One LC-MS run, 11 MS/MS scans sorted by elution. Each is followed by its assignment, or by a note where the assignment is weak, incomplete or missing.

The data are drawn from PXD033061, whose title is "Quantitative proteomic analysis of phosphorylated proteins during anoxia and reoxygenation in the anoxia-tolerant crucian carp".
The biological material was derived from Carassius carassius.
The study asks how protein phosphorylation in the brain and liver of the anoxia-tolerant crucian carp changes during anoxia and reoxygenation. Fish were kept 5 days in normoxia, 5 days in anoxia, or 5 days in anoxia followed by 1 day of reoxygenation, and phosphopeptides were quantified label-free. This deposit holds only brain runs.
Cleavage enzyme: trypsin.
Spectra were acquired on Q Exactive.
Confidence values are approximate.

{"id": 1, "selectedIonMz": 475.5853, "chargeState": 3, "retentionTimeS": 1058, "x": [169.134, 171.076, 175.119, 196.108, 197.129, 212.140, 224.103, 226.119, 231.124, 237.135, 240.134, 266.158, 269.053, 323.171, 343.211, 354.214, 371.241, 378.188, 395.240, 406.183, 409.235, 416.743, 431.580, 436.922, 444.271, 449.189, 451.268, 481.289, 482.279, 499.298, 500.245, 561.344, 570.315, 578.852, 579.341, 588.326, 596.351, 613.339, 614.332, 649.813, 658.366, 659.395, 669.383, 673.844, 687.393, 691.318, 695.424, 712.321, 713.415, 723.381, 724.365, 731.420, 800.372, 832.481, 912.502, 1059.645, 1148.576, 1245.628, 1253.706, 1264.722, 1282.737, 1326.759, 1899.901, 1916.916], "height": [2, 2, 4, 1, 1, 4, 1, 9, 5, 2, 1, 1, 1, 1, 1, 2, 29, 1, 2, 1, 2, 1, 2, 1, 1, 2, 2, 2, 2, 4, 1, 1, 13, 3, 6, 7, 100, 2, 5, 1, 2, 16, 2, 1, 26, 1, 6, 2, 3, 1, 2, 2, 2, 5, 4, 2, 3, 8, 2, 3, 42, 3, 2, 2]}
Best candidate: TS[Phospho]PVKHVPQPVR
Chance of being right: 85%
Runners-up: T[Phospho]SPVKHVPQPVR (15%)
Localization is not certain.
Elemental formula: C60H102N19O19P | Error: +0.3 ppm | Intensity explained: 48% | Measured neutral mass: 1423.734 Da
Assignments under the best match: 169.13: int PV-CO, 171.08: b2-H3PO4+, 175.12: y1+, 197.13: int PV, 226.12: int PQ, 237.14: int HV, 269.05: b2+, 323.17: int PQP, 354.21: y3-NH3+, 371.24: y3+, 416.74: y7++, 481.29: y4-H2O+, 499.30: y4+, 578.85: y10++, 596.35: y5+, 695.42: y6+, 712.32: b6-H2O+, 731.42: b7-H3PO4+, 832.48: y7+, 1059.65: y9+

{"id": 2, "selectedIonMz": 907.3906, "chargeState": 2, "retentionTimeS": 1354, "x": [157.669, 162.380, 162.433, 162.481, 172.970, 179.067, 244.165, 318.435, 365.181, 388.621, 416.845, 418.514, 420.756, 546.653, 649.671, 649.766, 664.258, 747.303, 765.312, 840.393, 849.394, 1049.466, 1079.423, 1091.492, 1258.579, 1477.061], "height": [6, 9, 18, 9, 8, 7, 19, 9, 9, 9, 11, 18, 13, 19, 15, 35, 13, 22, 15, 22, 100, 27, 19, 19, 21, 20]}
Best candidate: [Gln->pyro-Glu]-QPSSGHSTPAGTPQSS[Phospho]PK
Chance of being right: 40%
Runners-up: [Gln->pyro-Glu]-QPSSGHSTPAGTPQS[Phospho]SPK (10%); [Gln->pyro-Glu]-QPSSGHSTPAGT[Phospho]PQSSPK (10%)
Localization is not certain.
Measured neutral mass: 1812.767 Da
Assignments under the best match: 244.17: y2+, 664.26: b7+, 747.30: b8-H2O+, 765.31: b8+, 1049.47: y10+, 1091.49: b12+

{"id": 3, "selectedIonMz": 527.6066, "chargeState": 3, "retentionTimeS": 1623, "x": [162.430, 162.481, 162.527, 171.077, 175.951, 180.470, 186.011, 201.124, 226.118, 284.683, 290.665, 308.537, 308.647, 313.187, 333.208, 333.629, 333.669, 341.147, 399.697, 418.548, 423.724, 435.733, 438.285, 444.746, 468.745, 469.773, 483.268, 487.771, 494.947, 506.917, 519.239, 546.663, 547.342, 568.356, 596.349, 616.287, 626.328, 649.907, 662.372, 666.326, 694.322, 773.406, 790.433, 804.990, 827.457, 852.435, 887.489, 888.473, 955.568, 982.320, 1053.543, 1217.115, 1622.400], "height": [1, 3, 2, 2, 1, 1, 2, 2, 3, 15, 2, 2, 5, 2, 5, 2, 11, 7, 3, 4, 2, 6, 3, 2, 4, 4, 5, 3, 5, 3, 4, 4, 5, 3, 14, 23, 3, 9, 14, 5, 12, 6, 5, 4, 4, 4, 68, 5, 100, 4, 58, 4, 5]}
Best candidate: RKS[Phospho]ELPQDISTVK
Chance of being right: 90%
Runners-up: none
Elemental formula: C64H114N19O25P | Error: +0.6 ppm | Intensity explained: 32% | Measured neutral mass: 1579.798 Da
Assignments: 341.15: int PQD, 435.73: y8-NH3++, 468.75: b8-H3PO4++, 483.27: b4-H3PO4+, 494.95: precursor-H3PO4+++, 547.34: y5+, 596.35: b5-H3PO4+, 662.37: y6+, 694.32: b5+, 773.41: y7-NH3+, 790.43: y7+, 887.49: y8+

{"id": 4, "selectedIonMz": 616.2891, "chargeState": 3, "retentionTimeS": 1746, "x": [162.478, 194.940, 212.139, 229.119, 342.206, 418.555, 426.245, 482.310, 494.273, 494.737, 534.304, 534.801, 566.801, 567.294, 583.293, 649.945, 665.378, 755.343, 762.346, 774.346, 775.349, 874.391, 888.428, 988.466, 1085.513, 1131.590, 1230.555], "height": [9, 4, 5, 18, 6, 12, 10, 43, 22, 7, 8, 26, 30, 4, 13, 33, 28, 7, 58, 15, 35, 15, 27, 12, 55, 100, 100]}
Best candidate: GKVESTC[Carbamidomethyl]PPQGGS[Phospho]PPLR
Chance of being right: 90%
Runners-up: none
Elemental formula: C74H124N23O28PS | Error: +0.6 ppm | Intensity explained: 34% | Measured neutral mass: 1845.845 Da
Assignments: 482.31: y4+, 494.27: y10-H3PO4++, 494.74: y9++, 665.38: y7-H3PO4+, 762.35: b7+, 874.39: y8-NH3+, 988.47: y9+, 1085.51: y10+

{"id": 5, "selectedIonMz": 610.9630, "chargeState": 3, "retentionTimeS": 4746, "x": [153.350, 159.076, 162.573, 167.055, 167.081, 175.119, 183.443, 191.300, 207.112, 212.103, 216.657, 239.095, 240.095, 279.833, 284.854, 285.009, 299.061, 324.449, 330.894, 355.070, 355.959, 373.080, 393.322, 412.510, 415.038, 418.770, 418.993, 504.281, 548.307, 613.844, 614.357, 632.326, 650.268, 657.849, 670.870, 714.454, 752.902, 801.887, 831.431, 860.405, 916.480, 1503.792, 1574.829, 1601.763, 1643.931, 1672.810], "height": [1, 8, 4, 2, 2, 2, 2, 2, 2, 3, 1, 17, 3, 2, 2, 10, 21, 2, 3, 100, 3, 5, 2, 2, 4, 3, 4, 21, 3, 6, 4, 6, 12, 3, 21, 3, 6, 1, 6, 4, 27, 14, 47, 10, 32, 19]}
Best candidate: ASAYNS[Phospho]LKGNLQSLER
Chance of being right: 99%
Runners-up: none
Elemental formula: C74H124N23O29P | Error: -0.1 ppm | Intensity explained: 42% | Measured neutral mass: 1829.867 Da
Assignments: 159.08: b2+, 175.12: y1+, 212.10: b3-H2O+, 504.28: y4+, 613.84: y11-H3PO4++, 632.33: y5+, 670.87: y12-H3PO4++, 831.43: y15-H3PO4++, 916.48: y8+, 1503.79: y13-H3PO4+, 1574.83: y14-H3PO4+, 1601.76: y13+, 1672.81: y14+

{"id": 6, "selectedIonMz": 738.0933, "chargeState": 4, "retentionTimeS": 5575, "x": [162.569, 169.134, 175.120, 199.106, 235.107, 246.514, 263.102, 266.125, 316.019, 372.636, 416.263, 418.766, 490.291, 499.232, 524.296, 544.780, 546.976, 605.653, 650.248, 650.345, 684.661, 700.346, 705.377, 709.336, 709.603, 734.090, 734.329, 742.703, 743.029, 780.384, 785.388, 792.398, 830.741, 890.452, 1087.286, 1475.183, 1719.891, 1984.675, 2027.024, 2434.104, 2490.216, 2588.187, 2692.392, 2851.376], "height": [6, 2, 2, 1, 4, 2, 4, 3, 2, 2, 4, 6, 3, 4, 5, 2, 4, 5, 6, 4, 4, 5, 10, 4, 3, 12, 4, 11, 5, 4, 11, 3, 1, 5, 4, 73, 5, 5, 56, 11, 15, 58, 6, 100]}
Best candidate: DFVHQES[Phospho]PDEDFIRPIRQEDLQR
Chance of being right: 90%
Runners-up: none
Elemental formula: C124H190N37O45P | Error: -0.4 ppm | Intensity explained: 50% | Measured neutral mass: 2948.344 Da
Assignments: 175.12: y1+, 235.11: a2+, 263.10: b2+, 416.26: y3+, 499.23: b4+, 524.30: y12+++, 605.65: y14+++, 709.34: y22++++, 1475.18: precursor++, 2027.02: y16+, 2434.10: y19-NH3+, 2490.22: y20-H3PO4+, 2588.19: y20+

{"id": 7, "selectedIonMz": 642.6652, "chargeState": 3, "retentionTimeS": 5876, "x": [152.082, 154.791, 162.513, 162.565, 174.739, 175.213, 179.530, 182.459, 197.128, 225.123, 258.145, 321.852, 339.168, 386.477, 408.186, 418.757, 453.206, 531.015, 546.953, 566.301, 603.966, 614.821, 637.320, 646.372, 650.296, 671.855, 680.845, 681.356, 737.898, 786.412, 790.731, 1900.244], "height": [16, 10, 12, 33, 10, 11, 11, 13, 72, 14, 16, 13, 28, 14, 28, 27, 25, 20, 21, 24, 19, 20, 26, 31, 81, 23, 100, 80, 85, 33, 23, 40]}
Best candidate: [Gln->pyro-Glu]-QLNNLNDDLEKIKEEK
Chance of being right: 90%
Runners-up: none
Elemental formula: C82H136N22O31 | Error: -0.2 ppm | Intensity explained: 36% | Measured neutral mass: 1924.974 Da
Assignments: 197.13: a2+, 225.12: b2+, 258.15: y2-H2O+, 339.17: b3+, 453.21: b4+, 566.30: b5+, 614.82: y10-H2O++, 646.37: y5+, 671.86: y11-H2O++, 680.85: y11++

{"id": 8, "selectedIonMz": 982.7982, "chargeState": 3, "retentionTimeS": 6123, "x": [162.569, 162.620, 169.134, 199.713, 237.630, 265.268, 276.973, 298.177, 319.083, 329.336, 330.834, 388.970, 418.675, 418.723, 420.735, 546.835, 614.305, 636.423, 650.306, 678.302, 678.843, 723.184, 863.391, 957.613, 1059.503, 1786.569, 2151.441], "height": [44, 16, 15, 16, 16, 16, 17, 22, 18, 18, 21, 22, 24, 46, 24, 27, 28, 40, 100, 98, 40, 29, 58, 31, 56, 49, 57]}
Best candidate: GRIPIVAQNSEEES[Phospho]PLSPVGQPM[Oxidation]GMAR
Chance of being right: 25%
Runners-up: GRIPIVAQNS[Phospho]EEESPLSPVGQPMGM[Oxidation]AR (20%); GRIPIVAQNS[Phospho]EEESPLSPVGQPM[Oxidation]GMAR (15%)
Localization is not certain.
Measured neutral mass: 2945.373 Da
Assignments under the best match: 298.18: int PLS, 614.31: y6-CH4SO+, 636.42: b6+, 678.30: y6+, 678.84: y13++, 863.39: y8+, 1059.50: y10+

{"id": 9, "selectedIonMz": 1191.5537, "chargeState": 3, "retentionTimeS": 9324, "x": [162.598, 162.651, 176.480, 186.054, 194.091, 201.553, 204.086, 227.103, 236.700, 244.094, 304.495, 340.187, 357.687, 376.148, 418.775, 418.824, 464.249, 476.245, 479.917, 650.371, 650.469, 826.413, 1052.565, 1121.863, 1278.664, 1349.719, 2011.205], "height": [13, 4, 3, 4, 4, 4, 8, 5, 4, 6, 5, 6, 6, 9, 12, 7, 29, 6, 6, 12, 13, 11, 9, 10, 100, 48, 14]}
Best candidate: ENMLDGVTTKTFC[Carbamidomethyl]GT[Phospho]PDYIAPEIIAYQPYGK
Chance of being right: 35%
Runners-up: ENMLDGVT[Phospho]TKTFC[Carbamidomethyl]GTPDYIAPEIIAYQPYGK (5%); ENMLDGVTTKT[Phospho]FC[Carbamidomethyl]GTPDYIAPEIIAYQPYGK (5%); ENMLDGVTTKTFC[Carbamidomethyl]GTPDY[Phospho]IAPEIIAYQPYGK (5%)
Localization is not certain.
Measured neutral mass: 3571.639 Da
Assignments under the best match: 227.10: int PE, 244.09: b2+, 340.19: int PEI, 376.15: int PDY, 464.25: y4+, 826.41: y7+, 1052.57: y9+, 1278.66: y11+, 1349.72: y12+

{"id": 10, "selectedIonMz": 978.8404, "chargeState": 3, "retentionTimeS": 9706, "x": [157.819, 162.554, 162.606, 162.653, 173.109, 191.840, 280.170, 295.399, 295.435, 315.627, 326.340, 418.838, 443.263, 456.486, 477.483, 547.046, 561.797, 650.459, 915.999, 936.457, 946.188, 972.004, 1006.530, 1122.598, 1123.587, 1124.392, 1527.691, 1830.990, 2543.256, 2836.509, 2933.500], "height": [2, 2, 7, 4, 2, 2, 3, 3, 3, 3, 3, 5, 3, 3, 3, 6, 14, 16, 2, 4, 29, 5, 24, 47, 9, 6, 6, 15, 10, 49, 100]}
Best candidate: [Gln->pyro-Glu]-QLDQLSRLS[Phospho]PGLLSQIPEEVREHVK
Chance of being right: 50%
Runners-up: [Gln->pyro-Glu]-QLDQLS[Phospho]RLSPGLLSQIPEEVREHVK (10%)
Localization is not certain.
Measured neutral mass: 2933.499 Da
Assignments under the best match: 561.80: y9++, 916.00: y16++, 946.19: precursor-H3PO4+++, 1006.53: b9-H3PO4+, 1122.60: y9+, 1830.99: y16+

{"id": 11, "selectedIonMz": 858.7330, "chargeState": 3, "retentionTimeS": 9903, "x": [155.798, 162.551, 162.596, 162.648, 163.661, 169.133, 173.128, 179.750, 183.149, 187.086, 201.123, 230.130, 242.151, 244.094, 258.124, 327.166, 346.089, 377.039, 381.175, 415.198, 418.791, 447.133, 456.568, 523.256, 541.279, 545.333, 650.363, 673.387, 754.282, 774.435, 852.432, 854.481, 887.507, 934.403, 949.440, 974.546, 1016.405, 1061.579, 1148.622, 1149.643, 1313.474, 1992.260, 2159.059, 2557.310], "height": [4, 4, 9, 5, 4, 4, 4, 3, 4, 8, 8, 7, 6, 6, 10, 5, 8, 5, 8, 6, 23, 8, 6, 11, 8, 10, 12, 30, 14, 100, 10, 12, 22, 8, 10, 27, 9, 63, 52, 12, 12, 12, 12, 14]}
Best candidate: AWTS[Phospho]LDLTDDDLSSSLTQDALVK
Chance of being right: 60%
Runners-up: AWT[Phospho]SLDLTDDDLSSSLTQDALVK (35%)
Localization is not certain.
Measured neutral mass: 2573.177 Da
Assignments under the best match: 173.13: int LS-CO, 201.12: int LS, 230.13: a2+, 244.09: int QD, 258.12: b2+, 346.09: int DDD, 447.13: int TDDD, 541.28: b5-H3PO4+, 545.33: y5+, 673.39: y6+, 754.28: b6+, 774.44: y7+, 887.51: y8+, 974.55: y9+, 1061.58: y10+, 1148.62: y11+, 1313.47: b11+